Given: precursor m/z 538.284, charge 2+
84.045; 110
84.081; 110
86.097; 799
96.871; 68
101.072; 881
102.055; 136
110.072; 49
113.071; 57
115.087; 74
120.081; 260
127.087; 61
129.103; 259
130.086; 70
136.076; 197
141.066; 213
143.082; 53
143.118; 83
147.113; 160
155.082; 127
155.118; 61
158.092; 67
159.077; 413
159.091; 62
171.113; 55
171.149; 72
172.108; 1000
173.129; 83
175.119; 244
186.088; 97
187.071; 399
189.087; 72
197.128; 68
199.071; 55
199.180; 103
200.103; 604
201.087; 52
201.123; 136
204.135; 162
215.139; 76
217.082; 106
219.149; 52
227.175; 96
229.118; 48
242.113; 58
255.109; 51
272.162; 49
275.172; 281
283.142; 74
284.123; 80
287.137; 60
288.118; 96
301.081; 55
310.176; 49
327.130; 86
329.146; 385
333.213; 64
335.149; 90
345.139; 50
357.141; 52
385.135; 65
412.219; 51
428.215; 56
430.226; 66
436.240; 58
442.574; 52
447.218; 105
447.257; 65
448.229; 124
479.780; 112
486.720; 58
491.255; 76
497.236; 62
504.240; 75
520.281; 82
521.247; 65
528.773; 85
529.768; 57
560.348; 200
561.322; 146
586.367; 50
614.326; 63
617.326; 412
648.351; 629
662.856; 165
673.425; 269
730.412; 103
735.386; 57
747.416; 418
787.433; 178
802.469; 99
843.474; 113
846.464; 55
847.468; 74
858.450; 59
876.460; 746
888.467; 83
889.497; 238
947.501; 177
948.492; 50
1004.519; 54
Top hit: (+57.02)-AAEVSLIC(+57.02)R (confidence 0.70)
Interpreted peaks: 172.108 is a(2), 101.072 is a(1), 86.097 is imm(L/I), 876.460 is y(7), 648.351 is y(5), 200.103 is b(2), 747.416 is y(6), 329.146 is b(3), 175.119 is y(1), 947.501 is y(8), 561.322 is y(4), 102.055 is imm(E), 201.123 is internal-SL, 448.229 is y(3), 84.045 is imm(E-H2O), 199.180 is internal-LI-CO, 227.175 is internal-LI, 335.149 is y(2), 173.129 is internal-SL-CO, 158.092 is y(1)-NH3, 430.226 is y(7)-NH3 2+, 497.236 is b(5)-H2O, 858.450 is y(7)-H2O, 529.768 is precursor-NH3 2+, 428.215 is b(4), 201.087 is internal-AE, 229.118 is internal-EV

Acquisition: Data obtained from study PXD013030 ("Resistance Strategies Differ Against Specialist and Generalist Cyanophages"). Recorded for this sample: organism: Synechococcus; treatment: cyanophage infection. The proteins had been digested by trypsin. MS2 spectra: HCD, acquired on Q Exactive.